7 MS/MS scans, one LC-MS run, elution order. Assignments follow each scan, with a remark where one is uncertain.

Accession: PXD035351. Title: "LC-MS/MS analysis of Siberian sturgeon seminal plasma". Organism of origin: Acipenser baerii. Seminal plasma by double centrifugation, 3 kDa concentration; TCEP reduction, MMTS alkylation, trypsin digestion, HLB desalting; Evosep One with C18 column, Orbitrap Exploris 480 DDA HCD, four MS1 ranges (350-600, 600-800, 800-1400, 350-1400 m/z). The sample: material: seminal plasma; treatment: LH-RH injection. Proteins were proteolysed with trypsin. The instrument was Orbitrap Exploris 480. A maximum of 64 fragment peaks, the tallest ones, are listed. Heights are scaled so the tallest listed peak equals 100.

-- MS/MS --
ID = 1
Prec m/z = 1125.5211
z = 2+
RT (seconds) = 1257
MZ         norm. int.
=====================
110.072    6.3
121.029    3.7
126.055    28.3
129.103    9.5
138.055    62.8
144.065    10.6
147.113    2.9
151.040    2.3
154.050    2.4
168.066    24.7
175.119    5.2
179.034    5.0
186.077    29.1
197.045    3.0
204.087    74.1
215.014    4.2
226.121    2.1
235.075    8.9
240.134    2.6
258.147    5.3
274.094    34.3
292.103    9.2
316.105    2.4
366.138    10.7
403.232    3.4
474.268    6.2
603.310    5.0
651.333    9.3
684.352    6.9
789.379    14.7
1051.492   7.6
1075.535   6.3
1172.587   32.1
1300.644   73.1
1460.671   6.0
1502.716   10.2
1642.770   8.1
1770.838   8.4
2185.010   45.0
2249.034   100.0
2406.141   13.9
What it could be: {"SM[Oxidation]MIGAGQKDYYVGEEAQQK selected as M+1": 0.80, "SMM[Oxidation]IGAGQKDYYVGEEAQQK selected as M+1": 0.10}
Localization is not certain.
Ion assignments (first sequence): 147.113 -> y1+ | 403.232 -> y3+ | 474.268 -> y4+ | 603.310 -> y5+ | 789.379 -> y7+ | 1051.492 -> y9+ | 1642.770 -> y14+ | 1770.838 -> y16+ | 235.075 -> b2+ | 1460.671 -> b13+ | 129.103 -> y1-H2O+ | 258.147 -> y2-NH3+ | 2249.034 -> p+

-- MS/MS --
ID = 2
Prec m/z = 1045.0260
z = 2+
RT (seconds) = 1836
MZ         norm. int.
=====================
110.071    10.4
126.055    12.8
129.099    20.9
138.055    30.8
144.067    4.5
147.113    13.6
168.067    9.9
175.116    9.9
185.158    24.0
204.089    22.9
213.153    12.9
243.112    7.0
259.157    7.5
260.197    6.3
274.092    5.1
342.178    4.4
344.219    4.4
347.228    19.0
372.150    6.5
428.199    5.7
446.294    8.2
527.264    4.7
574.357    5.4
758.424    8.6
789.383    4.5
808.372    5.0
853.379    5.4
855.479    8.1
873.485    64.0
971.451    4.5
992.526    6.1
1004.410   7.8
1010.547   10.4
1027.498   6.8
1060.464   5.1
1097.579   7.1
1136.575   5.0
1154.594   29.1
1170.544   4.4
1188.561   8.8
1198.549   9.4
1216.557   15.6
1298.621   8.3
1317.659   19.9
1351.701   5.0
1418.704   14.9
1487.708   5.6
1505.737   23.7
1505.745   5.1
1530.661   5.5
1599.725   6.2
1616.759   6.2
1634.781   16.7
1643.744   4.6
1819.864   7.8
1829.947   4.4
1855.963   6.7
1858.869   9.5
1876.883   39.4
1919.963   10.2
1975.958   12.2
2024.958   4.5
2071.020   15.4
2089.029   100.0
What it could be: {"IVGGQESTYGSHPWQ[Deamidated]ISLK selected as M+1": 0.60, "anything else": 0.40}
Ion assignments: 147.113 -> y1+ | 260.197 -> y2+ | 347.228 -> y3+ | 1216.557 -> b12+ | 992.526 -> y8-NH3+ | 1136.575 -> y10-NH3+ | 1487.708 -> y13-NH3+ | 1616.759 -> y14-NH3+ | 1858.869 -> y17-NH3+ | 1198.549 -> b12-H2O+ | 1188.561 -> a12+ | 110.071 -> imm. H

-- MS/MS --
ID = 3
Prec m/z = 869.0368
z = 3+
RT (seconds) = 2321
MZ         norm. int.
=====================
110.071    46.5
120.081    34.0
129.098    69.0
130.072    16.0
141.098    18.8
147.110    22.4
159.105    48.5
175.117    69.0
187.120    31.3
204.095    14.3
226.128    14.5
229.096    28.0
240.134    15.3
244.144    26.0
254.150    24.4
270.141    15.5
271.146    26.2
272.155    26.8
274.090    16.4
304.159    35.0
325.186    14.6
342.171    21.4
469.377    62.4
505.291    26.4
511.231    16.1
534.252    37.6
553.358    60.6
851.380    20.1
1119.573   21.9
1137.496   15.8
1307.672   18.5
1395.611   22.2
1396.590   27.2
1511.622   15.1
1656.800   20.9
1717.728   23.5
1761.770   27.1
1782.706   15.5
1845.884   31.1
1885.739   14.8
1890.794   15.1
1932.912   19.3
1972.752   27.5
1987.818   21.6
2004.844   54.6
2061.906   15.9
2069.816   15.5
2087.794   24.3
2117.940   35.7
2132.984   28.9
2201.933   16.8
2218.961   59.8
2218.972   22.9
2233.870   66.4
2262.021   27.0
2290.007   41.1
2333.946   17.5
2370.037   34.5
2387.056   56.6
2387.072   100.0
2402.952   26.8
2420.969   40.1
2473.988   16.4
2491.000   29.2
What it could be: {"IASVFESCCSKDESHLMTCTEER": 0.35, "anything else": 0.65}
Ion assignments: 175.117 -> y1+ | 304.159 -> y2+ | 534.252 -> y4+ | 2087.794 -> y18+ | 2333.946 -> y20+ | 2420.969 -> y21+ | 272.155 -> b3+ | 2069.816 -> y18-H2O+ | 2402.952 -> y21-H2O+ | 2473.988 -> y22-H2O+ | 254.150 -> b3-H2O+ | 1137.496 -> b11-H2O+ | 110.071 -> imm. H | 120.081 -> imm. F

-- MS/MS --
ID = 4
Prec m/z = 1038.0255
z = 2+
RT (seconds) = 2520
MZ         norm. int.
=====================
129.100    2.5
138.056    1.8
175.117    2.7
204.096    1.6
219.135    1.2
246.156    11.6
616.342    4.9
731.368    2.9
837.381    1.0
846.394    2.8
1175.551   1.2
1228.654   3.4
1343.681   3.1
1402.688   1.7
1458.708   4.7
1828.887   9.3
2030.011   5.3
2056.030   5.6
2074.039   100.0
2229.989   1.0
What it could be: {"TSVIRDNLLTDDDAALDAR selected as M+1": 0.90}
Ion assignments: 175.117 -> y1+ | 246.156 -> y2+ | 616.342 -> y6+ | 731.368 -> y7+ | 846.394 -> y8+ | 1175.551 -> y11+ | 1402.688 -> y13+ | 1228.654 -> b11+ | 1343.681 -> b12+ | 1458.708 -> b13+ | 1828.887 -> b17+ | 2074.039 -> p+

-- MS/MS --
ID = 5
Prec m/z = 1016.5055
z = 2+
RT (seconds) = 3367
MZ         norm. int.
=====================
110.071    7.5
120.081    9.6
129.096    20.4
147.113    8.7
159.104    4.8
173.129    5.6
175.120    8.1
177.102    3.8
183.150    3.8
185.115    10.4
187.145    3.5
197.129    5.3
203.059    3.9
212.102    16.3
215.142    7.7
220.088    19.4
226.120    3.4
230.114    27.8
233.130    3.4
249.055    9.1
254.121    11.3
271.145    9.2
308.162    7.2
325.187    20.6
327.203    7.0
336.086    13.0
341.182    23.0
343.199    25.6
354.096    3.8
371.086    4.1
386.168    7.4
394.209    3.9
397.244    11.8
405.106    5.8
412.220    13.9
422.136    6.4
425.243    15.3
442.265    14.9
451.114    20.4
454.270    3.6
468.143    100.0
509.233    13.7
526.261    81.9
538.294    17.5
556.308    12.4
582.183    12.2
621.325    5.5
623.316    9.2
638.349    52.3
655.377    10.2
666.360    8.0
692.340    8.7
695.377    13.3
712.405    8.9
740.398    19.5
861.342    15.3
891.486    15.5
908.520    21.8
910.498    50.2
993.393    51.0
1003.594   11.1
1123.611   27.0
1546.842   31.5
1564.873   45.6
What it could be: {"QTLVNVGLTLPDKANPC[Trioxidation]SN": 0.90}
Ion assignments: 371.086 -> y3+ | 468.143 -> y4+ | 582.183 -> y5+ | 993.393 -> y9+ | 230.114 -> b2+ | 343.199 -> b3+ | 442.265 -> b4+ | 556.308 -> b5+ | 655.377 -> b6+ | 712.405 -> b7+ | 1564.873 -> b15+ | 451.114 -> y4-NH3+ | 212.102 -> b2-H2O+ | 325.187 -> b3-H2O+ | 425.243 -> b4-NH3+ | 538.294 -> b5-H2O+ | 638.349 -> b6-NH3+ | 695.377 -> b7-NH3+ | 908.520 -> b9-H2O+ | 1546.842 -> b15-H2O+ | 249.055 -> internal PC[Trioxidation] | 327.203 -> internal LVN | 336.086 -> internal PC[Trioxidation]S | 341.182 -> internal PDK | 412.220 -> internal PDKA | 526.261 -> internal PDKAN | 623.316 -> internal PDKANP

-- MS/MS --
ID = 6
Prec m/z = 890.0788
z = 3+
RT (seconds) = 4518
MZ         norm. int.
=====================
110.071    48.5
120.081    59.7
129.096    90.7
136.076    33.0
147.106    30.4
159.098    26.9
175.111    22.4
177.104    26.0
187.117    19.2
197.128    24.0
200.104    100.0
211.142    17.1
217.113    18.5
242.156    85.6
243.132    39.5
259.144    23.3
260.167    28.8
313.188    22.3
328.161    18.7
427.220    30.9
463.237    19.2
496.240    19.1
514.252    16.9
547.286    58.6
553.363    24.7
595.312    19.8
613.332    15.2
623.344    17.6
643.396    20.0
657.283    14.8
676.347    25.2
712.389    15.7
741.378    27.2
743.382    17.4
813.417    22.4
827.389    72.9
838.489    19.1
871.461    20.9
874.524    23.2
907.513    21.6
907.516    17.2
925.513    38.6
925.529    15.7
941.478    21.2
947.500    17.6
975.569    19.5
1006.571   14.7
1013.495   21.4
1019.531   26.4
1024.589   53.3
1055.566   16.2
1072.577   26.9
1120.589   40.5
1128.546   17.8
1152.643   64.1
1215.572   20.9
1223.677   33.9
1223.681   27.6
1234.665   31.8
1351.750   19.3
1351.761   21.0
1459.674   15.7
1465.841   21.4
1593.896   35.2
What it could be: {"KLAETFEQM[Oxidation]IDESDSVGLC[Methylthio]GLYR selected as M+2": 0.60, "anything else": 0.40}
Ion assignments: 657.283 -> y5+ | 827.389 -> y7+ | 1013.495 -> y9+ | 1215.572 -> y11+ | 947.500 -> b8+ | 120.081 -> imm. F | 136.076 -> imm. Y

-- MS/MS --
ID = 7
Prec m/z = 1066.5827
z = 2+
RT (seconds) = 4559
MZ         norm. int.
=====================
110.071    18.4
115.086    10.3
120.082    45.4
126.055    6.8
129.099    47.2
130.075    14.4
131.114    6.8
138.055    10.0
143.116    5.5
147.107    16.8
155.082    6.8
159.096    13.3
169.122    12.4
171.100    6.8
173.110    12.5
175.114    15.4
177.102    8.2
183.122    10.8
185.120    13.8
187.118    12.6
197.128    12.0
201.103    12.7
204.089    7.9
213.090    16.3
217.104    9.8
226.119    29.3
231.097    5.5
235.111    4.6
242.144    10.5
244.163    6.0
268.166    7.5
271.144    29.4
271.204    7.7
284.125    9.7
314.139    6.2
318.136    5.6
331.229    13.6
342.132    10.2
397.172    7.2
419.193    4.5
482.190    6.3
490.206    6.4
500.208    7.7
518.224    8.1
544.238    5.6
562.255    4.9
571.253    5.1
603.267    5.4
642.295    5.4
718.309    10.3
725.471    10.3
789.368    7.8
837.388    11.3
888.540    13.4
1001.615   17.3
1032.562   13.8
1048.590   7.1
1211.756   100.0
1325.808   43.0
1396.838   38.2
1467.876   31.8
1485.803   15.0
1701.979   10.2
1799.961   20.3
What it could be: {"EATESFAANPILYRPVAVAL": 0.90}
Ion assignments: 725.471 -> y7+ | 888.540 -> y8+ | 1001.615 -> y9+ | 1211.756 -> y11+ | 1325.808 -> y12+ | 1396.838 -> y13+ | 1467.876 -> y14+ | 1701.979 -> y16+ | 284.125 -> b3-H2O+ | 718.309 -> b7-H2O+ | 268.166 -> internal PVA | 120.082 -> imm. F